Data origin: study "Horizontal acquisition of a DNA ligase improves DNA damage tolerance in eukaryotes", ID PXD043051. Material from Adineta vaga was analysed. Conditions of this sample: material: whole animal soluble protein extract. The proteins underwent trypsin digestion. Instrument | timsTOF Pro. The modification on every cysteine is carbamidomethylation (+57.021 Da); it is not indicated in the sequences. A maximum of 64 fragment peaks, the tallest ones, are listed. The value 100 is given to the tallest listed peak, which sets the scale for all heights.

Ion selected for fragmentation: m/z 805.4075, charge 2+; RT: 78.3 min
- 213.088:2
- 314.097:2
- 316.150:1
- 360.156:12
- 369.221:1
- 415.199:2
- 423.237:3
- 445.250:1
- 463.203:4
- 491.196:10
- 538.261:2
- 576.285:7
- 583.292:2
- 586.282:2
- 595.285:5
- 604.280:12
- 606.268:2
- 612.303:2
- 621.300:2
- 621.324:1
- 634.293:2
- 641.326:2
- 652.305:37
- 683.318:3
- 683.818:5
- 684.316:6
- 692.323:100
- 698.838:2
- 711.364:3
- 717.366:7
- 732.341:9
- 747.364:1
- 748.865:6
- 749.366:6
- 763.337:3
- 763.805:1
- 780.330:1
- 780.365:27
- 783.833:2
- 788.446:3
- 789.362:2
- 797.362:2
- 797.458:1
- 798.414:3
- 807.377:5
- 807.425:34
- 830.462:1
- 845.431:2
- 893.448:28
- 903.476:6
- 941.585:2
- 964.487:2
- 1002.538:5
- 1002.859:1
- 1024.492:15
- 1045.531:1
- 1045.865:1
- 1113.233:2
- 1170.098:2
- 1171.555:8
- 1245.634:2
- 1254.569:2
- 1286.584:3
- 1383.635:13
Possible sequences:
  VIPQ(deam)FMLQGGDFTR [0.55]
  VIPQFMLQGGDFTR selected as M+1 [0.05]
Deamidation and a 13C precursor both add about 1 Da.
Measured neutral mass: 1608.800 Da
Peak labels under the best match:
m/z 423.24: y3
m/z 538.26: y4
m/z 586.28: y10^2
m/z 595.29: y5
m/z 634.29: y6-H2O
m/z 652.31: y6
m/z 717.37: b6
m/z 747.36: y13-NH3^2
m/z 763.34: y7-NH3
m/z 780.37: y7
m/z 893.45: y8
m/z 1024.49: y9
m/z 1171.56: y10